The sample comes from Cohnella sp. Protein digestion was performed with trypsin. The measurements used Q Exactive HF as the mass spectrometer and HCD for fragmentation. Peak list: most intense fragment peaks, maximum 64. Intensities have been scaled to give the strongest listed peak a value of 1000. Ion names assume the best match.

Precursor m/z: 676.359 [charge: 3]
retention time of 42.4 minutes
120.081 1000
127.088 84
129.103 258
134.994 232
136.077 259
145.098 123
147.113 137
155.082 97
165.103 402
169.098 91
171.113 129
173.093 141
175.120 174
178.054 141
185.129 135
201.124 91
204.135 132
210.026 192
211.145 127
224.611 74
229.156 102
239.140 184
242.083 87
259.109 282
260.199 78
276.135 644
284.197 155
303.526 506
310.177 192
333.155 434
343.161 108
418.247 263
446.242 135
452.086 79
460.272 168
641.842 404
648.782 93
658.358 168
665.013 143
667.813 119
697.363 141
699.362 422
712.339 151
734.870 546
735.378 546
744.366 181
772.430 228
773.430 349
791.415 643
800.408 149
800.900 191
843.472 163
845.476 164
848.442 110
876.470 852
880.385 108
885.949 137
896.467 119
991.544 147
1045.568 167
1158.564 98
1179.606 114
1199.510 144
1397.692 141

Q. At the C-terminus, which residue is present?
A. K, that is, lysine.

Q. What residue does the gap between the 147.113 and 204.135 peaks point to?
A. It works out to 57.022, which fits glycine (G) (residue mass 57.021).

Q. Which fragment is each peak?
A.
147.113 → y1+ +K
204.135 → y2+ +G
697.363 → y6+
641.842 → y12++
1397.692 → y13+ +N(deam)
699.362 → y13++
734.870 → y14++ +A
791.415 → y15++ +I
876.470 → y17++ +GI
276.135 → b2+ +FQ
333.155 → b3+ +G
446.242 → b4+ +I
848.442 → b16++
129.103 → y1-H2O+
259.109 → b2-NH3+
418.247 → a4+
171.113 → internal-GI
185.129 → internal-IA
284.197 → internal-GII
120.081 → Imm-F
735.378 → y14++ isotope

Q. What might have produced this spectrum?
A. {"FQGIIAN(deam)GGELTKHEVQGK": "very strong, 99%"}